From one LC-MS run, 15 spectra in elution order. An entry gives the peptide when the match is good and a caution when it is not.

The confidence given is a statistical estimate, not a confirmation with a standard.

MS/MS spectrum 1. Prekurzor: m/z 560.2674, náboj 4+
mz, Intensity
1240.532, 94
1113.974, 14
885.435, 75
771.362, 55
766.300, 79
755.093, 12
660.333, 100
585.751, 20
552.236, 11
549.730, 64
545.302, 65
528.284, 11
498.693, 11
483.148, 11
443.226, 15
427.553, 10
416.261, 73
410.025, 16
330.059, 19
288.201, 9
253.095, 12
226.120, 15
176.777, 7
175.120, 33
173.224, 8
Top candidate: AAM(+15.99)GKPSVDDHDIPQDEQLR [0.90]
Chemical formula: C92H148N28O35S
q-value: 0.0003
Neutral mass: 2237.040 Da
Order not fixed by the main ion series: A1-D12, P14-Q15
Labelled peaks:
- 175.120: y1
- 288.201: y2
- 416.261: y3
- 545.302: y4
- 660.333: y5
- 885.435: y7
- 443.226: y7++
- 1240.532: b12
- 528.284: y4-NH3
- 771.362: y6-NH3
- 226.120: b3-CH4SO
- 253.095: internal-DH
- 483.148: internal-DDHD

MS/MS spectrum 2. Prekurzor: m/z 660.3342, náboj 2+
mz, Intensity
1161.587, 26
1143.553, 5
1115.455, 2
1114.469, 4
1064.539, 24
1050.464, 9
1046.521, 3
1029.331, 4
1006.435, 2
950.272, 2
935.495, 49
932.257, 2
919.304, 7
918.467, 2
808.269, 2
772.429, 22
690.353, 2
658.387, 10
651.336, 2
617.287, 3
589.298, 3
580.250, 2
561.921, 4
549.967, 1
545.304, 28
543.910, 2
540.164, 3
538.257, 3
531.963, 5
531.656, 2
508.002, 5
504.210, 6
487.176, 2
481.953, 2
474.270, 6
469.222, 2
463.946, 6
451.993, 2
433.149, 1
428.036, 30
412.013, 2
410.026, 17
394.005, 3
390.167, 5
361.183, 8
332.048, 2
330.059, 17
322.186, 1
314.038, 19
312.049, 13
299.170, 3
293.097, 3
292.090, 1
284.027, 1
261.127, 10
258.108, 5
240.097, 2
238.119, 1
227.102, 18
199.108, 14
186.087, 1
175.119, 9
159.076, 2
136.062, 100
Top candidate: GTPEYNIALGER [0.99]
Chemical formula: C57H90N16O20
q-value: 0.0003
Neutral mass: 1318.654 Da
Order not fixed by the main ion series: G1-T2, G10-E11
Labelled peaks:
- 175.119: y1
- 361.183: y3
- 474.270: y4
- 545.304: y5
- 658.387: y6
- 772.429: y7
- 935.495: y8
- 1064.539: y9
- 1161.587: y10
- 159.076: b2
- 918.467: y8-NH3
- 1046.521: y9-H2O
- 238.119: b3-H2O
- 299.170: internal-NIA
- 390.167: internal-PEY
- 504.210: internal-PEYN

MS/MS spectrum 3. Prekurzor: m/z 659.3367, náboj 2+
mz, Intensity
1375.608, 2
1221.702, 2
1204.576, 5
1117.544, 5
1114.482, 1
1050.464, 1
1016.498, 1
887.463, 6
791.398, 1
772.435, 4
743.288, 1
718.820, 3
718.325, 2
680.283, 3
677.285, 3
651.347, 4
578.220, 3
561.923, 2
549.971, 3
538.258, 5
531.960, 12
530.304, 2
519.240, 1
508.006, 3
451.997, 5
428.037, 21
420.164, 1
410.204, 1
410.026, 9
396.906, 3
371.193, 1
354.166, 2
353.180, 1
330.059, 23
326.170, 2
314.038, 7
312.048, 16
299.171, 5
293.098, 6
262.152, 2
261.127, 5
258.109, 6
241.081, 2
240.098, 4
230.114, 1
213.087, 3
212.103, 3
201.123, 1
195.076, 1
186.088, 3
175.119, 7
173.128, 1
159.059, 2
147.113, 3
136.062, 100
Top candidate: ISTEDLENLQR [0.90]
Chemical formula: C54H92N16O22
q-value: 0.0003
Neutral mass: 1316.659 Da
Order not fixed by the main ion series: L6-E7, N8-Q10
Labelled peaks:
- 175.119: y1
- 530.304: y4
- 772.435: y6
- 887.463: y7
- 1016.498: y8
- 1117.544: y9
- 1204.576: y10
- 201.123: b2
- 173.128: a2

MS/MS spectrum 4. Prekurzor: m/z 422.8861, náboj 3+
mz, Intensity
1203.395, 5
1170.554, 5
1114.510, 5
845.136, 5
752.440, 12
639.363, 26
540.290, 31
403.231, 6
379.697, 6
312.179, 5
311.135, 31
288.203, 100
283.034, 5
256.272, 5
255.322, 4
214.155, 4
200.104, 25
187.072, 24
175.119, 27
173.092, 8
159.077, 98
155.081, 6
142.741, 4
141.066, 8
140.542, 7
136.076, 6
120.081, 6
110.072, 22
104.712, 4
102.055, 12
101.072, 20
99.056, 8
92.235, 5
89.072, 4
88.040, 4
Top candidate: DAEAQLVHDLR [0.99]
Chemical formula: C53H87N17O19
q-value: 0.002
Neutral mass: 1265.636 Da
Order not fixed by the main ion series: D1-A2, E3-Q5
Labelled peaks:
- 175.119: y1
- 288.203: y2
- 403.231: y3
- 540.290: y4
- 639.363: y5
- 752.440: y6
- 187.072: b2
- 88.040: a1
- 159.077: a2
- 200.104: internal-AQ
- 101.072: immonium Q
- 102.055: immonium E
- 110.072: immonium H

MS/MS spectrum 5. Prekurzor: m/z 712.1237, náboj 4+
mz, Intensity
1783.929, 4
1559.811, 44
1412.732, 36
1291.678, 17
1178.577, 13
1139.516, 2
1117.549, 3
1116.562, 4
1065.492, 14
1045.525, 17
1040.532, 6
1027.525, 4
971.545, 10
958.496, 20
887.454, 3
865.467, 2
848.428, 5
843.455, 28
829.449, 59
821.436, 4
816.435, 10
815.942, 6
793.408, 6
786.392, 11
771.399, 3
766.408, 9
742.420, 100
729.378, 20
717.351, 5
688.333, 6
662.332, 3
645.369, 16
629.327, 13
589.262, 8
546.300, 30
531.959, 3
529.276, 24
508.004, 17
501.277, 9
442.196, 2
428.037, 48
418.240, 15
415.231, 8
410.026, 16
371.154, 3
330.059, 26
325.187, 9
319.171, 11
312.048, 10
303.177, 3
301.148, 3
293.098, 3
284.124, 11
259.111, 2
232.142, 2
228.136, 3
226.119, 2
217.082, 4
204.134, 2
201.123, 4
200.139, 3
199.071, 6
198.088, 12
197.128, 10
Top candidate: KGDQSLTLKPGESAFVAASESPVQVSGR [0.99]
Chemical formula: C122H201N35O43
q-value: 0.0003
Neutral mass: 2844.466 Da
Order not fixed by the main ion series: K1-G2, Q4-L6, T7-L8, P10-A14, V16-A17, G27-R28
Labelled peaks:
- 232.142: y2
- 319.171: y3
- 418.240: y4
- 546.300: y5
- 645.369: y6
- 742.420: y7
- 829.449: y8
- 415.231: y8++
- 958.496: y9
- 1045.525: y10
- 1116.562: y11
- 887.454: y26+++
- 301.148: b3
- 629.327: b6
- 843.455: b8
- 971.545: b9
- 1412.732: b14
- 1559.811: b15
- 865.467: b17++
- 529.276: y5-NH3
- 1027.525: y10-H2O
- 284.124: b3-NH3
- 771.399: b15-H2O++
- 821.436: b16-NH3++
- 1783.929: b18-NH3
- 197.128: internal-PV
- 199.071: internal-ES-H2O
- 200.139: internal-VQ-CO
- 201.123: internal-SL
- 217.082: internal-ES
- 228.136: internal-VQ
- 325.187: internal-PVQ
- 371.154: internal-PGES
- 442.196: internal-PGESA
- 589.262: internal-PGESAF

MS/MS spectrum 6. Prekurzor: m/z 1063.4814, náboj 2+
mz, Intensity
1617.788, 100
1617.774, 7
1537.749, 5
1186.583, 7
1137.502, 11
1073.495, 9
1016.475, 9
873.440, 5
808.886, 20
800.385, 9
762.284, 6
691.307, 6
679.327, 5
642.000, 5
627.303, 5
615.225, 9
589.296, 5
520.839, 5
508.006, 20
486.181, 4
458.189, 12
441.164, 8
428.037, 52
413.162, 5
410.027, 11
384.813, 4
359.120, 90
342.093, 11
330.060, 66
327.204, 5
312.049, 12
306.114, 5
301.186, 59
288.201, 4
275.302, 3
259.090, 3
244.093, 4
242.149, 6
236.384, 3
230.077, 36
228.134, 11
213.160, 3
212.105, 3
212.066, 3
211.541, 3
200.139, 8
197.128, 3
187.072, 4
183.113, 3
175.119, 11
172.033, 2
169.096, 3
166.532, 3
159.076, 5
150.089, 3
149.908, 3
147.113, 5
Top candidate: DNEVLGTM(+15.99)IGNFQGEGM(+15.99)PGK [0.65]; alternatively DNEVIGTM(+15.99)IGNFQGEGM(+15.99)PGK [0.25]
Mass alone cannot separate the I and L versions.
Neutral mass: 2124.948 Da
Labelled peaks (best match):
- 147.113: y1
- 301.186: y3
- 691.307: y7
- 1137.502: y11
- 230.077: b2
- 359.120: b3
- 458.189: b4
- 1016.475: y10-CH4SO
- 1073.495: y11-CH4SO
- 1186.583: y12-CH4SO
- 212.066: b2-H2O
- 342.093: b3-NH3
- 441.164: b4-NH3
- 244.093: internal-GEG
- 306.114: internal-GTM(+15.99)

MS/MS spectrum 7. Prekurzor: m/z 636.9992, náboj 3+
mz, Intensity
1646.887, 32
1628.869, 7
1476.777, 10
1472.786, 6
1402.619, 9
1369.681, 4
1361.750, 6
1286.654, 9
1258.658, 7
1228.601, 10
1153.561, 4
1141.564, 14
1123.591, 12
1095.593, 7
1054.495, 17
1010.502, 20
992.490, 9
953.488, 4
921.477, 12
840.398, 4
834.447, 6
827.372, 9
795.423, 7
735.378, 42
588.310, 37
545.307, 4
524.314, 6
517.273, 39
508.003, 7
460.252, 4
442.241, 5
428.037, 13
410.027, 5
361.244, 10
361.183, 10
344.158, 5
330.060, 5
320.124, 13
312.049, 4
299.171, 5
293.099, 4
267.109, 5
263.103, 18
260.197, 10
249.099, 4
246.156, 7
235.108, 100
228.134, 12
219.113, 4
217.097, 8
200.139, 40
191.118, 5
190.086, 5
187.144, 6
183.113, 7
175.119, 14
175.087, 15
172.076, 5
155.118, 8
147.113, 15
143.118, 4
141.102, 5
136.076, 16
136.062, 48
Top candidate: DFGIDRPQQNTLYTLK [0.99]
Chemical formula: C85H133N23O27
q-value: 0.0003
Neutral mass: 1907.976 Da
Order not fixed by the main ion series: D1-F2, R6-Y13
Labelled peaks:
- 147.113: y1
- 260.197: y2
- 361.244: y3
- 1361.750: y11
- 1476.777: y12
- 1646.887: y14
- 263.103: b2
- 320.124: b3
- 1628.869: y14-H2O
- 344.158: b6-NH3++
- 235.108: a2
- 442.241: internal-GIDR
- 136.076: immonium Y

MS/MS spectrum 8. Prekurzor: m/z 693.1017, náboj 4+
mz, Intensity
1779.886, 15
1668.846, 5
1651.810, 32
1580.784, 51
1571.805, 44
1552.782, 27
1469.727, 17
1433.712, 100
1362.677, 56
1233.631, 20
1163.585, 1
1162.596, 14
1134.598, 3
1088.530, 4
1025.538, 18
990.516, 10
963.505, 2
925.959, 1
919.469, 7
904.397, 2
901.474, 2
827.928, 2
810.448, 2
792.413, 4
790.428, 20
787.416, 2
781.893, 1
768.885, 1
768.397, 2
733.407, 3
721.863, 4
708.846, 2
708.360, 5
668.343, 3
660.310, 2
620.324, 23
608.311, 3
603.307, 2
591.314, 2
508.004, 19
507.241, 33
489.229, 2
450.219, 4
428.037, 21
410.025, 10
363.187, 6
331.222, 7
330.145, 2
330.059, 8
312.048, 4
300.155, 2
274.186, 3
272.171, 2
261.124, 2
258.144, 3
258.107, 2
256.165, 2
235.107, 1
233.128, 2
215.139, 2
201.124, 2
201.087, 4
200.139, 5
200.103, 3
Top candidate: NLRPETVSQHAEAFAQAEGLLGSSEK [0.99]
Chemical formula: C118H189N35O42
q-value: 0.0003
Neutral mass: 2768.378 Da
Order not fixed by the main ion series: N1-V7, S8-Q9, S24-K26
Labelled peaks:
- 363.187: y3
- 450.219: y4
- 507.241: y5
- 620.324: y6
- 733.407: y7
- 790.428: y8
- 919.469: y9
- 990.516: y10
- 768.885: y15++
- 810.448: b7
- 1025.538: b9
- 1162.596: b10
- 1233.631: b11
- 1362.677: b12
- 1433.712: b13
- 1580.784: b14
- 1651.810: b15
- 1779.886: b16
- 925.959: b17++
- 258.144: y2-H2O
- 489.229: y5-H2O
- 608.311: b11-H2O++
- 708.360: b13-H2O++
- 708.846: b13-NH3++
- 781.893: b14-H2O++
- 200.139: a2
- 1134.598: a10
- 1552.782: a14
- 200.103: internal-AQ
- 201.087: internal-AE
- 201.124: internal-TV
- 258.107: internal-AEG
- 300.155: internal-EGL

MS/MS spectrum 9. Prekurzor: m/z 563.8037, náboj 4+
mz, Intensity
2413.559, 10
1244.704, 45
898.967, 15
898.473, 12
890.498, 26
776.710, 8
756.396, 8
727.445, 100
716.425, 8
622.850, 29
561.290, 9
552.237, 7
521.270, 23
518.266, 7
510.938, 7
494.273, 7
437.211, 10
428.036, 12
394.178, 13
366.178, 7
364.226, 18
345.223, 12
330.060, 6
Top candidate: ETLLDAVEHPEKYPQLTIR [0.60]; alternatively something else [0.40]
Neutral mass: 2251.186 Da
Labelled peaks:
- 727.445: y6
- 364.226: y6++
- 890.498: y7
- 1244.704: y10
- 622.850: y10++
- 898.473: y15++
- 366.178: internal-VEH
- 437.211: internal-AVEH
- 898.967: y15++ 13C

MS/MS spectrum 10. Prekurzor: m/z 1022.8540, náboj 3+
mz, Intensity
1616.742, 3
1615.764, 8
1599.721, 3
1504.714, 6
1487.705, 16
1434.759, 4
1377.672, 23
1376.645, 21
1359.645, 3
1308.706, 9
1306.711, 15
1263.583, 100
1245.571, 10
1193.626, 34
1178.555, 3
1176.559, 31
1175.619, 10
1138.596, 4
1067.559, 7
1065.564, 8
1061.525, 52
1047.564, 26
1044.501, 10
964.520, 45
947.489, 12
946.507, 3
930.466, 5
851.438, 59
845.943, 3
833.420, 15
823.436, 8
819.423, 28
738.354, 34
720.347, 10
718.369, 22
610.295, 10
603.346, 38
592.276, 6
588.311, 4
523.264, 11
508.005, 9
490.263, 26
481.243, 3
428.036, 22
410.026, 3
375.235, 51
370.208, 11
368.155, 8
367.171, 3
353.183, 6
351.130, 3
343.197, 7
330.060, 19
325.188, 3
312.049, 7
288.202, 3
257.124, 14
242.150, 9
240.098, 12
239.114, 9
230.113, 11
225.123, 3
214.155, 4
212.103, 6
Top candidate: ISNAHSQLLTQLQQQLSDNQTDIDSLR [0.99]
Chemical formula: C127H212N40O48
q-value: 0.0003
Neutral mass: 3065.540 Da
Order not fixed by the main ion series: I1-H5, L26-R27
Labelled peaks:
- 288.202: y2
- 375.235: y3
- 490.263: y4
- 603.346: y5
- 718.369: y6
- 819.423: y7
- 947.489: y8
- 1061.525: y9
- 1176.559: y10
- 1263.583: y11
- 1504.714: y13
- 523.264: b5
- 610.295: b6
- 738.354: b7
- 851.438: b8
- 964.520: b9
- 1065.564: b10
- 1193.626: b11
- 1306.711: b12
- 1434.759: b13
- 845.943: b15++
- 1044.501: y9-NH3
- 1245.571: y11-H2O
- 1359.645: y12-NH3
- 1487.705: y13-NH3
- 1615.764: y14-NH3
- 720.347: b7-H2O
- 833.420: b8-H2O
- 946.507: b9-H2O
- 1047.564: b10-H2O
- 1175.619: b11-H2O
- 588.311: b11-H2O++
- 212.103: internal-TQ-H2O
- 214.155: internal-QL-CO
- 230.113: internal-TQ
- 242.150: internal-QL
- 257.124: internal-QQ
- 325.188: internal-LTQ-H2O
- 343.197: internal-LTQ
- 370.208: internal-QLQ

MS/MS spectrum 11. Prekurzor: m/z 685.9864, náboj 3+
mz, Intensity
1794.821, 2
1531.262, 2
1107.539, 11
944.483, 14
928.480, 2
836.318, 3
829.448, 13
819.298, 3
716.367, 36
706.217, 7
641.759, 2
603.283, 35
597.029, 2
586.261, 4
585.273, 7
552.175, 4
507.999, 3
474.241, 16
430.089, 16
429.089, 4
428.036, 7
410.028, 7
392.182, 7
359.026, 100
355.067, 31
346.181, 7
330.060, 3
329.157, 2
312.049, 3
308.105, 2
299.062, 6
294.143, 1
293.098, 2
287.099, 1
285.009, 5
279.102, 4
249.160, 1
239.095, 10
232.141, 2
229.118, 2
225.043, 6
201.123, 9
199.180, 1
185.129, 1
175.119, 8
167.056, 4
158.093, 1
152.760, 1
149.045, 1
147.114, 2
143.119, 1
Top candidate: C(+57.02)FEDNGLLYDLLEQNGR [0.99]
Chemical formula: C88H134N24O31S
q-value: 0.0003
Neutral mass: 2054.937 Da
Order not fixed by the main ion series: C1-F2, E3-D4, N5-L7
Labelled peaks:
- 175.119: y1
- 232.141: y2
- 346.181: y3
- 474.241: y4
- 603.283: y5
- 716.367: y6
- 829.448: y7
- 944.483: y8
- 1107.539: y9
- 308.105: b2
- 552.175: b4
- 836.318: b7
- 158.093: y1-NH3
- 329.157: y3-NH3
- 585.273: y5-H2O
- 586.261: y5-NH3
- 706.217: b6-NH3
- 819.298: b7-NH3
- 201.123: internal-DL-CO
- 229.118: internal-DL
- 287.099: internal-DNG
- 392.182: internal-LYD

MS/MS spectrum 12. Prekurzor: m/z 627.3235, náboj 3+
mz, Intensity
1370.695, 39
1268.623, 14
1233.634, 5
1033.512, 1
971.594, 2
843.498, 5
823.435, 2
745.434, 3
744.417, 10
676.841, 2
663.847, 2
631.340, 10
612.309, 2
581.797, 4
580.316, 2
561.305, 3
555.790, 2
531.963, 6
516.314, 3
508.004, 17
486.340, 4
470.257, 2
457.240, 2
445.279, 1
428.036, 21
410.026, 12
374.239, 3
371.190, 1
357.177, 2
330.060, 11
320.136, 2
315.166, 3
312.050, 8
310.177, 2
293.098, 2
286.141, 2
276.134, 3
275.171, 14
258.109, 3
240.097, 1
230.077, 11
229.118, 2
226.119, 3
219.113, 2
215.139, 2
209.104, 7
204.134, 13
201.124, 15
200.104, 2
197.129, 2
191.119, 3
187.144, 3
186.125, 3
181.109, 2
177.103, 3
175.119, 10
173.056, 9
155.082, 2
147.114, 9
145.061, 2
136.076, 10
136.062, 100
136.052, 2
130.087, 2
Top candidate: DGGFQAFADKVLDAAVAGK [0.99]
Chemical formula: C84H130N22O27
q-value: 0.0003
Neutral mass: 1878.949 Da
Order not fixed by the main ion series: D1-G2, F4-D9
Labelled peaks:
- 147.114: y1
- 204.134: y2
- 275.171: y3
- 374.239: y4
- 445.279: y5
- 516.314: y6
- 631.340: y7
- 744.417: y8
- 843.498: y9
- 971.594: y10
- 173.056: b2
- 230.077: b3
- 130.087: y1-NH3
- 186.125: y2-H2O
- 145.061: a2
- 258.109: internal-DAA
- 315.166: internal-ADK
- 357.177: internal-DAAV
- 371.190: internal-LDAA

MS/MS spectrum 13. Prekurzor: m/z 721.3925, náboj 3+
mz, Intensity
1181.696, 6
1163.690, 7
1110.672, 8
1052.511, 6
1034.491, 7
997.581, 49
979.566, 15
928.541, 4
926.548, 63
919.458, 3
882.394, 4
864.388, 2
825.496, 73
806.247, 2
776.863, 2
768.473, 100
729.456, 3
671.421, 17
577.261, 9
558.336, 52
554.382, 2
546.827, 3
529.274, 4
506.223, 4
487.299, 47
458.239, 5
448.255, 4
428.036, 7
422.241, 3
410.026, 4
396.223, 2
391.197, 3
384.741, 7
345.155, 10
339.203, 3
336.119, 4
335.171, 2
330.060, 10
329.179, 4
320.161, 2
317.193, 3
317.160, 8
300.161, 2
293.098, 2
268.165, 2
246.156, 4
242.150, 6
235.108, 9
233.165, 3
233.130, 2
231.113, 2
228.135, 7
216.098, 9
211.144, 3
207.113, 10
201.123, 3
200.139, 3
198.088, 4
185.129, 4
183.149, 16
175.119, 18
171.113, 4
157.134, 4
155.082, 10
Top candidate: GASFLADYGVAIATGPLAGLAAR [0.99]
Chemical formula: C98H156N26O29
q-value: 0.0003
Neutral mass: 2161.156 Da
Order not fixed by the main ion series: G1-S3, F4-G9, G19-L20
Labelled peaks:
- 175.119: y1
- 246.156: y2
- 317.193: y3
- 487.299: y5
- 558.336: y6
- 671.421: y7
- 768.473: y8
- 384.741: y8++
- 825.496: y9
- 926.548: y10
- 997.581: y11
- 1110.672: y12
- 1181.696: y13
- 216.098: b3
- 882.394: b9
- 1052.511: b11
- 979.566: y11-H2O
- 546.827: y12-H2O++
- 1163.690: y13-H2O
- 198.088: b3-H2O
- 345.155: b4-H2O
- 458.239: b5-H2O
- 529.274: b6-H2O
- 864.388: b9-H2O
- 1034.491: b11-H2O
- 155.082: internal-GP
- 157.134: internal-LA-CO
- 171.113: internal-VA
- 183.149: internal-PL-CO
- 185.129: internal-LA
- 207.113: internal-SF-CO
- 211.144: internal-PL
- 228.135: internal-GVA
- 235.108: internal-SF
- 242.150: internal-LAG
- 268.165: internal-GPL
- 320.161: internal-YGV
- 336.119: internal-DYG
- 339.203: internal-GPLA
- 391.197: internal-YGVA

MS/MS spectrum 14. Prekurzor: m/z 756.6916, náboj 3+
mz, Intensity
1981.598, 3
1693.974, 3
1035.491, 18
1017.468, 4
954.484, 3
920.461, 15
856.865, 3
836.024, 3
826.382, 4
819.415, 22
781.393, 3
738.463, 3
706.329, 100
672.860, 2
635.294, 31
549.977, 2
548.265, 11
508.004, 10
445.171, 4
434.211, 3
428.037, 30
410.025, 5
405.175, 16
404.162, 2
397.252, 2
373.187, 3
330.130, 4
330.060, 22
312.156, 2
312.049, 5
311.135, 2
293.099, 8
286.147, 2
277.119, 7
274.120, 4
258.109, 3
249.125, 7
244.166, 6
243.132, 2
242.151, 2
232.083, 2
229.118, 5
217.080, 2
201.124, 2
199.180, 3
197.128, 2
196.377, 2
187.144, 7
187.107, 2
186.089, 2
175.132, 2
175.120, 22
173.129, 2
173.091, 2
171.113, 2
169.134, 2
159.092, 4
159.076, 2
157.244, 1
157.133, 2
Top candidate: FEQISWEEALDTIASNMQR [0.99]
Chemical formula: C98H150N26O34S
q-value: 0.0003
Neutral mass: 2267.053 Da
Order not fixed by the main ion series: F1-E2, I4-L10, M17-Q18
Labelled peaks:
- 175.120: y1
- 434.211: y3
- 548.265: y4
- 635.294: y5
- 706.329: y6
- 819.415: y7
- 920.461: y8
- 1035.491: y9
- 277.119: b2
- 405.175: b3
- 286.147: y2-NH3
- 1017.468: y9-H2O
- 249.125: a2
- 159.076: internal-AS
- 173.129: internal-IS-CO
- 201.124: internal-IS
- 217.080: internal-DT
- 229.118: internal-LD
- 242.151: internal-QI
- 258.109: internal-EQ
- 274.120: internal-SW
- 330.130: internal-EEA
- 404.162: internal-ASNM
- 445.171: internal-WEE
- 159.092: immonium W

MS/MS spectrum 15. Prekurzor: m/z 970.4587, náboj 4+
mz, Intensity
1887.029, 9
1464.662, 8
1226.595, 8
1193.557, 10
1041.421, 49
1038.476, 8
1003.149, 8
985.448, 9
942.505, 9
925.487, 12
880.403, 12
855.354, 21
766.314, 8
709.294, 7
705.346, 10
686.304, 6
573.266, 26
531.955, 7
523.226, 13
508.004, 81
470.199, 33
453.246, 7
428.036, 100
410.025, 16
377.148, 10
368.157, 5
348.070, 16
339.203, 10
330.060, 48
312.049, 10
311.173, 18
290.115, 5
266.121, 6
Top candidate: GTFPQLNLAPVNFDALFM(+15.99)NYLQQQAGEGAEQHQDA [0.60]; alternatively something else [0.40]
Neutral mass: 3877.806 Da
Labelled peaks:
- 470.199: y4
- 855.354: y8
- 1041.421: y10
- 942.505: b9
- 709.294: y6-H2O
- 925.487: b9-NH3
- 311.173: internal-PVN
- 339.203: internal-PQL
- 377.148: internal-NFD
- 453.246: internal-PQLN
- 523.226: internal-EQHQ
- 573.266: internal-PVNFD

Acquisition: Cleaved with trypsin.